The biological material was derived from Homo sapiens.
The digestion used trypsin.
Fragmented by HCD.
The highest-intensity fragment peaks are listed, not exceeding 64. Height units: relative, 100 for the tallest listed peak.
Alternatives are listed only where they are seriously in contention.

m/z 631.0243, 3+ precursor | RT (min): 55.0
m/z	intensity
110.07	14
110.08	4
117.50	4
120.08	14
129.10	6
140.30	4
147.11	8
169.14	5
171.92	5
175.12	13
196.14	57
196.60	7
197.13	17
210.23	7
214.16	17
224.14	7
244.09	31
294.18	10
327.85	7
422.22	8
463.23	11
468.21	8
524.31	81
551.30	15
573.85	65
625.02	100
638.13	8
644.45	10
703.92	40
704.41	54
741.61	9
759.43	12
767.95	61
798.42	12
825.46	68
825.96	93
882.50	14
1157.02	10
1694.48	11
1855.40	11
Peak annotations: 625.02 prec-H2O+++; 825.96 y15++ M+1; 524.31 y10++; 825.46 y15++; 573.85 y11++; 767.95 y14++; 703.92 y13++; 244.09 int. DQ; 214.16 a2+; 551.30 y5+; 120.08 immonium F; 175.12 y1+; 759.43 y14-NH3++; 468.21 b4-NH3+; 224.14 b2-H2O+
Best match: QIDQFLVVARAVGTFAR
Conf.: probable
Other possibilities: n/a
Formula: C86H139N25O23 | Theoretical neutral mass: 1890.0476 Da | Share of listed intensity explained: 67% | Backbone bonds with an ion: 7 of 16 | Residues the ladder does not order: Q1-I2, F5-L6, V8-V12, G13-A16